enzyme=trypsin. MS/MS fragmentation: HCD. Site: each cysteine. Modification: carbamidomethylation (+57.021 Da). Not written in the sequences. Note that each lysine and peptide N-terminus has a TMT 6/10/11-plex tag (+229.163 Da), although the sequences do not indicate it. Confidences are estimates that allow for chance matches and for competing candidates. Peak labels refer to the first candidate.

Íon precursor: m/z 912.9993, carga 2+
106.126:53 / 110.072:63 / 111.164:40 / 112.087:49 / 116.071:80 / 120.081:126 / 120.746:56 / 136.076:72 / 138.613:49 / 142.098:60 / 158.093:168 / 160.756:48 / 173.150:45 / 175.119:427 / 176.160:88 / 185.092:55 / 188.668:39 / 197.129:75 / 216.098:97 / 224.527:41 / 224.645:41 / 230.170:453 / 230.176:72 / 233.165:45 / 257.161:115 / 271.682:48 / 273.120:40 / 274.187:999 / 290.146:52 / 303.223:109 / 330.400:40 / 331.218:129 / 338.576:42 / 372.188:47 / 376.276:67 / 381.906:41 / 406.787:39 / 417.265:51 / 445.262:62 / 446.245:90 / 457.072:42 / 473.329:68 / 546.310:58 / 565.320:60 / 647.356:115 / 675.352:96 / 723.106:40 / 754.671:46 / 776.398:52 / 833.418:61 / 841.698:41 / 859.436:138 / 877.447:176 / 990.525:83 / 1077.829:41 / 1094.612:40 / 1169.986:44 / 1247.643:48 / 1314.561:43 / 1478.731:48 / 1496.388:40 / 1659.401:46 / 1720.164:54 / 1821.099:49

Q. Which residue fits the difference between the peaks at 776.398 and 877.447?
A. Subtraction gives 101.049, which matches the residue mass of threonine (T) (101.048).

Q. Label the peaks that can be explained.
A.
| m/z | ion |
|---|---|
| 175.119 | y1 |
| 274.187 | y2 |
| 331.218 | b1 |
| 445.262 | b2 |
| 546.310 | b3 |
| 675.352 | b4 |
| 776.398 | b5 |
| 877.447 | b6 |
| 990.525 | b7 |
| 158.093 | y1-NH3 |
| 257.161 | y2-NH3 |
| 372.188 | y3-NH3 |
| 859.436 | b6-H2O |
| 303.223 | a1 |
| 417.265 | a2 |
| 647.356 | a4 |
| 216.098 | int(NT) |
| 112.087 | R-NH3 immonium |
| 120.081 | F immonium |
| 230.170 | cleaved tag |

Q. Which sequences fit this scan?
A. TNTETTIVFLSDVR
Conf.: 0.99

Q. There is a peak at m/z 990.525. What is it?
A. m/z 990.525 is due to b7, that is, the first 7 residues (TNTETTI), charge 1+.

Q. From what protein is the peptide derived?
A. DNA polymerase epsilon subunit 2 (PolE2, Q9VRQ7), residues 280 to 293.